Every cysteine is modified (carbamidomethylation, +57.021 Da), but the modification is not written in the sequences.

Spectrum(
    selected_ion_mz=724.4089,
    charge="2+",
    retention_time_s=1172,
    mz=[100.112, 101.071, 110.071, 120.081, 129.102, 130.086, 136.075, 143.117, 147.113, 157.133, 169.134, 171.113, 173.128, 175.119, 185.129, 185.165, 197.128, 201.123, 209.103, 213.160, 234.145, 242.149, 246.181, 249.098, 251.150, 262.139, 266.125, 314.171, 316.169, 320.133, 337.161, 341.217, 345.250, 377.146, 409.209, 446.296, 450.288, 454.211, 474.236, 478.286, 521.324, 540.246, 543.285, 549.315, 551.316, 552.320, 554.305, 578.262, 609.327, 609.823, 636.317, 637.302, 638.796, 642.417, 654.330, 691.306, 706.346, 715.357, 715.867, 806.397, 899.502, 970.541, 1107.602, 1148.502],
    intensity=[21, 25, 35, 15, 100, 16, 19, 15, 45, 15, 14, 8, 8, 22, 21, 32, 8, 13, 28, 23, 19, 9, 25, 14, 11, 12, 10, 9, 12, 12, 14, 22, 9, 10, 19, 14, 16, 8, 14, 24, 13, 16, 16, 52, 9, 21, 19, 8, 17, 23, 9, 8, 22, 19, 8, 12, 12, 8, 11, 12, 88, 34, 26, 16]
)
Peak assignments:
147.113: y1 +K
246.181: y2 +V
345.250: y3 +V
446.296: y4 +T
642.417: y6 +PV
899.502: y8 +PC
970.541: y9 +A
1107.602: y10 +H
554.305: y10^2
213.160: b2 +VI
341.217: b3 +Q
549.315: b5 +HA
806.397: b7 +PC
129.102: y1-H2O
130.086: y1-NH3
609.327: y11-H2O^2
609.823: y11-NH3^2
543.285: b10-H2O^2
185.165: a2
169.134: int. PV-CO
173.128: int. VT-CO
197.128: int. PV
201.123: int. VT
209.103: int. HA
242.149: int. IQ
266.125: int. QH
337.161: int. QHA
454.211: int. PCPV
654.330: int. PCPVTV
101.071: imm Q
110.071: imm H
Assignment: VIQHAPCPVTVVK
Probability: 99%
Alternatives: none found
Elemental formula: C65H110N18O17S
Calculated monoisotopic mass: 1446.8017 Da
Matched intensity: 62%
Bond coverage: 9 of 12
Protein: (thale cress) hypothetical protein (AXX17_At3g48390, A0A384LEC5)
Location: 145-157
Species: Arabidopsis thaliana
Peptide ends: one end was not made by the enzyme

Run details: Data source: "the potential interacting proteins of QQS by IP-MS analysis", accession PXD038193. Species sampled: Arabidopsis thaliana. Cleavage enzyme: trypsin. MS instrument: LTQ | fragmentation: HCD.